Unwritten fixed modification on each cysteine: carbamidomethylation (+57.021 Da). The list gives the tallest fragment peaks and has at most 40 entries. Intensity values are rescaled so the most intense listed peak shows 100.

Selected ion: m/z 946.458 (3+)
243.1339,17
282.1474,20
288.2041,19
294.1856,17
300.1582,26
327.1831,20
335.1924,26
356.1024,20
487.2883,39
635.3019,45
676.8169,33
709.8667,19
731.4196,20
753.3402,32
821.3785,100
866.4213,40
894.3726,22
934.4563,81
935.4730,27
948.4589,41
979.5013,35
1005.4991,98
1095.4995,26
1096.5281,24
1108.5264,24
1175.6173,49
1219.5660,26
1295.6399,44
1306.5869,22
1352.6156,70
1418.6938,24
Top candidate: VCEHLNLLEEDYFGLAIWDNATSK - 0.90
Elemental formula: C127H189N31O41S
Precursor neutral mass: 2836.352 Da
Order not fixed by the main ion series: V1-N6, E10-D11, Y12-F13, G14-L15, D19-A21, T22-K24
Peaks accounted for: 335.1924 = y3 | 635.3019 = y6 | 821.3785 = y7 | 934.4563 = y8 | 1005.4991 = y9 | 1175.6173 = y11 | 753.3402 = b6 | 866.4213 = b7 | 979.5013 = b8 | 1108.5264 = b9 | 1352.6156 = b11 | 676.8169 = b11++ | 1219.5660 = b10-H2O | 243.1339 = internal LE

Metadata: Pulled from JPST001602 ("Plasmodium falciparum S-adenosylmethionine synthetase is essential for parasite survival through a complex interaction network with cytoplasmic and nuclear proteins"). Recorded for this sample: organism: Plasmodium falciparum; strain: NF54; extract: streptavidin pull-down of biotinylated proteins; method: nanoLC-MS/MS Orbitrap Exploris 480 DDA positive mode. Cleavage enzyme: trypsin. Dissociation method: HCD.